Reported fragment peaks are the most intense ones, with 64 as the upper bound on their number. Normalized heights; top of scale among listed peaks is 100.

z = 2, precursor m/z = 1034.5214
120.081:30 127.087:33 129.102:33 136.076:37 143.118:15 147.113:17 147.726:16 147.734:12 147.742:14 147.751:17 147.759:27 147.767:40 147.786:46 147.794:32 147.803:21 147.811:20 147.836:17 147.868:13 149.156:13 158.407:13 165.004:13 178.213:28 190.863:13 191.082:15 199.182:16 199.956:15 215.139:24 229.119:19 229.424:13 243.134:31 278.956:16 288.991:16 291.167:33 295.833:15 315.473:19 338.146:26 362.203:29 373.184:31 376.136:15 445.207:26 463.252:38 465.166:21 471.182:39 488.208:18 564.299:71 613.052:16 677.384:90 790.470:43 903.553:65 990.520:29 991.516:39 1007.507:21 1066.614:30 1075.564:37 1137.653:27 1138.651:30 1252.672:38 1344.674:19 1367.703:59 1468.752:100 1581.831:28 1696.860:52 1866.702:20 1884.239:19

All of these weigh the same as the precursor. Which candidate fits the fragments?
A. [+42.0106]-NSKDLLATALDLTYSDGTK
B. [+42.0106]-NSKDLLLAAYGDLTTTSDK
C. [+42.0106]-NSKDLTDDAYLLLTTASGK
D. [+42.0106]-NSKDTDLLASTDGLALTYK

The answer is C.

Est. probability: 99%
Matched peaks: y1-H2O (129.102), imm Y (136.076), y1 (147.113), int LT (215.139), int DL (229.119), y3 (291.167), y4 (362.203), y5 (463.252), int DDAY (465.166), y6 (564.299), y7 (677.384), y8 (790.470), y9 (903.553), y10 (1066.614), y11 (1137.653), y11 isotope (1138.651), y12 (1252.672), y13 (1367.703), y14 (1468.752), y15 (1581.831), y16 (1696.860)